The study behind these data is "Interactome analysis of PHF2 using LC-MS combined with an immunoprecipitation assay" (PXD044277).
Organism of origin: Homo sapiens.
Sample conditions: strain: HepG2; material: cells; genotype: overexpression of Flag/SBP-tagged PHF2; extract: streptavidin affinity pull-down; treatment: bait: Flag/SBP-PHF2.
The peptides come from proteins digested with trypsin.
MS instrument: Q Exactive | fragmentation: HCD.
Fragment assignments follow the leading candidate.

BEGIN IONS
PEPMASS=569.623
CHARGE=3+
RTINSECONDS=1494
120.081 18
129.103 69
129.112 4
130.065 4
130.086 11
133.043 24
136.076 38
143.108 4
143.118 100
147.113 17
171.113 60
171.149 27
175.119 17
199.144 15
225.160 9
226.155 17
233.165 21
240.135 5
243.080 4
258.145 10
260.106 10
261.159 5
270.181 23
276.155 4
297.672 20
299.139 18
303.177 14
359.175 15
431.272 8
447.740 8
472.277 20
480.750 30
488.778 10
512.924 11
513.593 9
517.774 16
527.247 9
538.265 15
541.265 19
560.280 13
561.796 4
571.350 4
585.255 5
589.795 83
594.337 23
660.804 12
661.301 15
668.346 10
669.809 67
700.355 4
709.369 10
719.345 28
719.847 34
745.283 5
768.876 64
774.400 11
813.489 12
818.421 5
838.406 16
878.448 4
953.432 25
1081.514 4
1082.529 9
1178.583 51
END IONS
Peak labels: 129.112 (imm(R)); 133.043 (imm(C(cam))); 136.076 (imm(Y)); 143.118 (a(2)+); 171.113 (b(2)+); 171.149 (int(VV-CO)); 175.119 (y(1)+); 199.144 (int(VV)); 226.155 (int(PK)); 260.106 (int(VC[Carbamidomethyl])); 270.181 (b(3)+); 297.672 (y(4)++); 303.177 (y(2)+); 359.175 (int(VVC[Carbamidomethyl])); 431.272 (y(3)+); 512.924 (y(12)+++); 541.265 (y(8)++); 585.255 (int(PKDED)); 589.795 (y(9)++); 594.337 (y(4)+); 660.804 (y(10)-H2O++); 661.301 (y(10)-NH3++); 669.809 (y(10)++); 709.369 (y(5)+); 719.345 (y(11)++); 719.847 (y(11)++ 13C); 768.876 (y(12)++); 818.421 (y(13)++); 838.406 (y(6)+); 953.432 (y(7)+); 1178.583 (y(9)+)
ID: AVVVC[Carbamidomethyl]PKDEDYKQR (99%)
Molecular formula: C73H119N21O24S; Matched intensity: 69%; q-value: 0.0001; Taxon: Homo sapiens; Measured neutral mass: 1705.847 Da